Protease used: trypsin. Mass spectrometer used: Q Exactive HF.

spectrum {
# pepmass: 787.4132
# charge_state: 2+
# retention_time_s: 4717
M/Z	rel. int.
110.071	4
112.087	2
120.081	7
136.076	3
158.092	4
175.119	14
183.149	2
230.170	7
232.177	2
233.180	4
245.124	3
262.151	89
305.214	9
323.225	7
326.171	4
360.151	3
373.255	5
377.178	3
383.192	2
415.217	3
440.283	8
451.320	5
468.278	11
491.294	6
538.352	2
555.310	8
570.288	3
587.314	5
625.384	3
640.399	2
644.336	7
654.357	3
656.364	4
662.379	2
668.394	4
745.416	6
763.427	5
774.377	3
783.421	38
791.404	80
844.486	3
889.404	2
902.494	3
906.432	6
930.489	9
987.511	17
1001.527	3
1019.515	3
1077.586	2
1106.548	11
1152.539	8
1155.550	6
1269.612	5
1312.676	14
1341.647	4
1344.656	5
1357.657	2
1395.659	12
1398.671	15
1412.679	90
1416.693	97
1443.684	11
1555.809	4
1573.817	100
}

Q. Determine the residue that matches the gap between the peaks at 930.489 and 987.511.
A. Gap: 57.022 | Match: glycine (G) | Residue mass: 57.021

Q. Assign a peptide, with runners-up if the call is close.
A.
1) (tmtpro)-YSLDFGPLDSR (99%)

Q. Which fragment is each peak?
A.
112.087,immonium R-NH3
120.081,immonium F
136.076,immonium Y
158.092,y1-NH3
175.119,y1
245.124,y2-NH3
262.151,y2
305.214,intact tag
326.171,internal PLD
360.151,y3-NH3
377.178,y3
383.192,internal GPLD
440.283,a1
468.278,b1
555.310,b2
570.288,y5-NH3
587.314,y5
640.399,a3
644.336,y6
668.394,b3
774.377,y7-NH3
783.421,b4
791.404,y7
889.404,y8-NH3
902.494,a5
906.432,y8
930.489,b5
987.511,b6
1019.515,y9
1106.548,y10
1312.676,b9
1573.817,prec

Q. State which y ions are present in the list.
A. y1, y2, y3, y5, y6, y7, y8, y9 and y10.

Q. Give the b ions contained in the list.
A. b1, b2, b3, b4, b5, b6 and b9.

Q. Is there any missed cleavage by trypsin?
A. Zero.